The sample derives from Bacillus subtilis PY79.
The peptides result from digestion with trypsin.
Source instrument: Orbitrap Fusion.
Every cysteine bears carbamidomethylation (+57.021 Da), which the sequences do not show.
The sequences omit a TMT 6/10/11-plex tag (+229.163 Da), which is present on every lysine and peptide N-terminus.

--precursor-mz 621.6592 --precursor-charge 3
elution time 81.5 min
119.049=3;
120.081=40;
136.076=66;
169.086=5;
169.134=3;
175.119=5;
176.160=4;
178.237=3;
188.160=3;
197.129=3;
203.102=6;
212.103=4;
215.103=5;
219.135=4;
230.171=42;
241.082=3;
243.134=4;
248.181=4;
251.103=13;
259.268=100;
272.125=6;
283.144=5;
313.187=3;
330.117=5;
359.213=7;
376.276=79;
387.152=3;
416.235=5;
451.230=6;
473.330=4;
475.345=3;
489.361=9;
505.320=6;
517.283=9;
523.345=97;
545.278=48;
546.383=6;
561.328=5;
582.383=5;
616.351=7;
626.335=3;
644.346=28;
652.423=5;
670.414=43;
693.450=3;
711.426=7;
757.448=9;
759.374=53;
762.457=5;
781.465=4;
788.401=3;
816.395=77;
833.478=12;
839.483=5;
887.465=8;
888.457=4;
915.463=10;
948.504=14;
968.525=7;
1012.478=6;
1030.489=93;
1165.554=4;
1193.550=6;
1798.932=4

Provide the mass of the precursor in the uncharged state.
1861.956 Da, calculated as (m/z − 1.00728) × 3.

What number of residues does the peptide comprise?
12 residues in total.

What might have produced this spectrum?
EGEVN(deam)GVDYFFK (99%)

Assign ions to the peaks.
* 120.08 = immonium F
* 136.08 = immonium Y
* 215.10 = int(VN(deam))
* 230.17 = intact tag
* 272.13 = int(VN(deam)G)
* 359.21 = b1
* 376.28 = y1
* 387.15 = int(N(deam)GVD)
* 416.24 = b2
* 517.28 = a3
* 523.35 = y2
* 545.28 = b3
* 616.35 = a4
* 626.34 = b4-H2O
* 644.35 = b4
* 670.41 = y3
* 759.37 = b5
* 788.40 = a6
* 816.40 = b6
* 833.48 = y4
* 887.47 = a7
* 915.46 = b7
* 948.50 = y5
* 1012.48 = b8-H2O
* 1030.49 = b8
* 1165.55 = a9
* 1193.55 = b9

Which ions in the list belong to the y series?
y1, y2, y3, y4 and y5.

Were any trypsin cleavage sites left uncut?
Zero.

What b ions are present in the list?
b1, b2, b3, b4, b5, b6, b7, b8 and b9.